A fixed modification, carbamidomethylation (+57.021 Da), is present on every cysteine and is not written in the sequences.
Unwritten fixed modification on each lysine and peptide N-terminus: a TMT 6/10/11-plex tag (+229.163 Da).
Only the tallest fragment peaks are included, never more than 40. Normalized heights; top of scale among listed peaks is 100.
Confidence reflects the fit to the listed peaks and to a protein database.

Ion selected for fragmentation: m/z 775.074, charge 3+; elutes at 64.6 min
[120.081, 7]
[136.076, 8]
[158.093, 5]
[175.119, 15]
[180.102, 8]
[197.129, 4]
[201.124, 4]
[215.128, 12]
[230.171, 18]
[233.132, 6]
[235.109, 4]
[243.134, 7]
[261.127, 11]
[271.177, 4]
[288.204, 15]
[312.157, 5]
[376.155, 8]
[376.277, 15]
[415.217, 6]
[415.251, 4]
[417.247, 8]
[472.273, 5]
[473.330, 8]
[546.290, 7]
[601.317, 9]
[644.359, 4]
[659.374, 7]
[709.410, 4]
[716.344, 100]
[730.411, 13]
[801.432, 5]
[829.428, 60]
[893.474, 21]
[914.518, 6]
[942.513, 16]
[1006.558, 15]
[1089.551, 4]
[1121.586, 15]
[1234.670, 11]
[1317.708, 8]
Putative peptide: GAGGEDLIM(+15.99)LDIYAIEELR
ID confidence: 0.99
Modified residues: oxidation on M9
Monoisotopic mass: 2322.1980 Da
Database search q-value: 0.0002
Source protein: Alanine--tRNA ligase, cytoplasmic (Aars1, P50475)
Protein positions: 456-474
Ion assignments: 716.344: b(6), 829.428: b(7), 893.474: y(7), 230.171: cleaved tag, 942.513: b(8), 288.204: y(2), 1006.558: y(8), 175.119: y(1), 1121.586: y(9), 730.411: y(6), 261.127: IM(+15.99) internal, 1234.670: y(10), 601.317: b(5), 376.155: M(+15.99)LD internal, 1317.708: y(11)-CH4SO, 417.247: y(3), 136.076: imm(Y), 659.374: y(5), 546.290: y(4), 243.134: IE internal, 914.518: a(8), 233.132: IM(+15.99)-CO internal, 158.093: y(1)-NH3, 801.432: a(7), 472.273: b(4), 271.177: y(2)-NH3, 415.251: b(3), 235.109: YA internal, 1089.551: b(9)

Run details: Sample origin: Rattus norvegicus. Recorded for this sample: material: whole brain. The digesting enzyme was trypsin. The fragmentation method was HCD, and the measurements were made on Orbitrap Fusion.